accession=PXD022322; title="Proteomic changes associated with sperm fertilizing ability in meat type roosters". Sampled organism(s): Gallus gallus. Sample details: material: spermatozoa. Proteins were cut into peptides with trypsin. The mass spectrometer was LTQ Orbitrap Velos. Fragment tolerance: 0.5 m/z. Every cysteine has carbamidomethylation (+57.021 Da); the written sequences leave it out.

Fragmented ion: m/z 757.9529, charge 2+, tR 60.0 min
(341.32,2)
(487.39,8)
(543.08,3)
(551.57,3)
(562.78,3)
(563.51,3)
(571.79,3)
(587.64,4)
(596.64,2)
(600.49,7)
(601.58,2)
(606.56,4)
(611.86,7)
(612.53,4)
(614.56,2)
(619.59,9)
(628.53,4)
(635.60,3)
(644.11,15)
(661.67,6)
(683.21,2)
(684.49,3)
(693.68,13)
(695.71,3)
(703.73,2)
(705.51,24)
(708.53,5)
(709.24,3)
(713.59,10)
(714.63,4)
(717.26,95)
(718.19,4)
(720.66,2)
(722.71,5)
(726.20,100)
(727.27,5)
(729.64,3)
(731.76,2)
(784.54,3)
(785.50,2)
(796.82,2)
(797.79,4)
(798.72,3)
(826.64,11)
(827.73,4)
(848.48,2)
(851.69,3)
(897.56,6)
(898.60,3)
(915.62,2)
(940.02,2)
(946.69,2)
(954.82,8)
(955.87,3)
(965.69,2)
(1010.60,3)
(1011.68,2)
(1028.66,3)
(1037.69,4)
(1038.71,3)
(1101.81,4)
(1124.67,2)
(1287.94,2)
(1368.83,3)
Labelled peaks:
487.39 y4
600.49 y5
601.58 y5 isotope
619.59 b11-H2O++
644.11 y11++
693.68 y12++
713.59 y6
714.63 y6 isotope
784.54 b7-H2O
826.64 y7
827.73 y7 isotope
897.56 b8-H2O
915.62 b8
954.82 y8
955.87 y8 isotope
1010.60 b9-H2O
1028.66 b9
1101.81 y9
1124.67 b10-H2O
1368.83 b12
Matches: {"EVGQM[+15.9949]KLLINLIK": "99%"}
Modifications: oxidation on M5
Chemical formula: C68H123N17O19S
Error: +0.7 ppm
Explained intensity: 26%
Cleavages seen: 9 of 12
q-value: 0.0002
Organism: Gallus gallus
Precursor neutral mass: 1513.891 Da